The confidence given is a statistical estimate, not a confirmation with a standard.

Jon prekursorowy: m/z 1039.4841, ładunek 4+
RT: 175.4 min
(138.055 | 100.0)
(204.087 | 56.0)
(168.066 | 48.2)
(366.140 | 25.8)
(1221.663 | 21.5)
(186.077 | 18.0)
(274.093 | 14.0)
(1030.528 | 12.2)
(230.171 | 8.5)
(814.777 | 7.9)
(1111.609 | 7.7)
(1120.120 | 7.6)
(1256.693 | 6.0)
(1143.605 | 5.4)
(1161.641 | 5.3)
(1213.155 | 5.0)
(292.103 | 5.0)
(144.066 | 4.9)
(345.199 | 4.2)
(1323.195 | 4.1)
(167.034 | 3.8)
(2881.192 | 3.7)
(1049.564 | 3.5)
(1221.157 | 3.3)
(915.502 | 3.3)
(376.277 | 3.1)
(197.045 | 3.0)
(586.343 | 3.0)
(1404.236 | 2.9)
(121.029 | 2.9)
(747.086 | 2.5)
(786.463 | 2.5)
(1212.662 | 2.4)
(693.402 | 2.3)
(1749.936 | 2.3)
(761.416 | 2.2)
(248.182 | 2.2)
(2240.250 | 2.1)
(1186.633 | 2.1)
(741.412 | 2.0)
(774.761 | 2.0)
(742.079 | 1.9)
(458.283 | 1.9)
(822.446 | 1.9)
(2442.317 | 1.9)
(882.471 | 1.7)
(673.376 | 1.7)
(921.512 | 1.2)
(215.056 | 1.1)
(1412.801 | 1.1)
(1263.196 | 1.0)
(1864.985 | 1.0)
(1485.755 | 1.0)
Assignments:
138.055  ox HexNAc fragment
144.066  ox HexNAc fragment
168.066  ox HexNAc-2H2O
186.077  ox HexNAc-H2O
204.087  ox HexNAc
230.171  intact tag
274.093  ox NeuAc-H2O
292.103  ox NeuAc
345.199  b1
366.140  ox HexHexNAc
376.277  y1
458.283  b2
586.343  b3
673.376  b4
747.086  Y0 3+
761.416  b11 2+
786.463  b5
814.777  Y1 3+
882.471  y13-H2O 2+
915.502  b6
1030.528  b7
1120.120  Y0 2+
1143.605  b8
1221.663  Y1 2+
1256.693  b9
1323.195  Y2 2+
1404.236  Y3 2+
1749.936  b13
2442.317  Y1
Peptide: [+229.1629]-DLQSLEDILHQVEN[+1913.6770]K[+229.1629] with an M+2 precursor (confidence 0.90)
Mods: a TMT 6/10/11-plex tag on the N-terminus, an N-glycan of composition HexNAc4Hex5NeuAc1 on N14 and a TMT 6/10/11-plex tag on K15
Calculated mass: 4151.9032 Da
Matched intensity: 86%
From protein: Fibrinogen gamma chain (FGG, P02679)
Organism: Homo sapiens
Measured neutral mass: 4153.907 Da (M+2 peak)

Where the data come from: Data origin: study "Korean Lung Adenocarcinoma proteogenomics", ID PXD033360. Sample organism: Homo sapiens. Sample details: material: lung tissue; clinical group: never-smoker lung adenocarcinoma without EGFR or ALK alteration; extract: tryptic peptides, high-pH reversed-phase fraction, global proteome; fraction: 9. The digestion used trypsin. Data were collected with HCD fragmentation on Q Exactive.